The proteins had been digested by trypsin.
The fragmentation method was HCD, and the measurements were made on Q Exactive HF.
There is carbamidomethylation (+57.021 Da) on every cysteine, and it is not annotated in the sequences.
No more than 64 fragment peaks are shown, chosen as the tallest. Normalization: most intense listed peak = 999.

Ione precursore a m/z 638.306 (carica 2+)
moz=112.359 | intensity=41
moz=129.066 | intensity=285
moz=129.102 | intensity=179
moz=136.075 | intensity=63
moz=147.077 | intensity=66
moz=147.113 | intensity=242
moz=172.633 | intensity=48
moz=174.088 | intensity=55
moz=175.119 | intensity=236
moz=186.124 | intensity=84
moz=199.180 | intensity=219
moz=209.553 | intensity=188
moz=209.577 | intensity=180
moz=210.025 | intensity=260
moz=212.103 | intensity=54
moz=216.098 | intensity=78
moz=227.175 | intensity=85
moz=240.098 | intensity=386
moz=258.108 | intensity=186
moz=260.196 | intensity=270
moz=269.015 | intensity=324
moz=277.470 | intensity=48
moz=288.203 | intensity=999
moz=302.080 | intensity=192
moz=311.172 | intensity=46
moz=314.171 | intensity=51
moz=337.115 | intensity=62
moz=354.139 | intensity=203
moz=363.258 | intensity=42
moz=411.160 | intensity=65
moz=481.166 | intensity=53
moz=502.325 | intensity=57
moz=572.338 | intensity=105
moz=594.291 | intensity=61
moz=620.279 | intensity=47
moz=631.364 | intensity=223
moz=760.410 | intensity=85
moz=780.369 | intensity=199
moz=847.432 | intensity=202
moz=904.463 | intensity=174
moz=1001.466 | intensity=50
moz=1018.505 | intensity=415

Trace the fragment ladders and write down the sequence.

For the precursor at m/z 638.306 in charge state 2+, the neutral mass is 1274.597 Da.

y series (read from the C-terminus; start 19.018, water plus a proton):
y1 147.113: +128.095 = K
y2 260.196: +113.083 = L/I
y4 502.325: +242.129 = possibly E + L/I, or K + N
y5 631.364: +129.039 = E
y6 760.410: +129.046 = E
y7 847.432: +87.022 = S
y8 904.463: +57.031 = G
y9 1018.505: +114.042 = N
MH+ minus the last y ion: 257.10 = possibly A + W, or C(+57.02) + P, or E + Q

Sequence with mass gaps: [257.10]NGSEE[242.129]LK. Leu and Ile weigh the same, so both are written L.

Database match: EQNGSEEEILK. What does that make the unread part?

Gap 257.10 -> EQ (257.101)
Gap 242.129 -> EI (242.127)
Calculated mass 1274.599 Da; observed 1274.597 Da.

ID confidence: 99%
Ion assignments:
1018.505 y9+
240.098 b2-H2O+
260.196 y2+
147.113 y1+
631.364 y5+
354.139 b3-H2O+
847.432 y7+
258.108 b2+
129.102 y1-H2O+
904.463 y8+
760.410 y6+
411.160 b4-H2O+
502.325 y4+
1001.466 y9-NH3+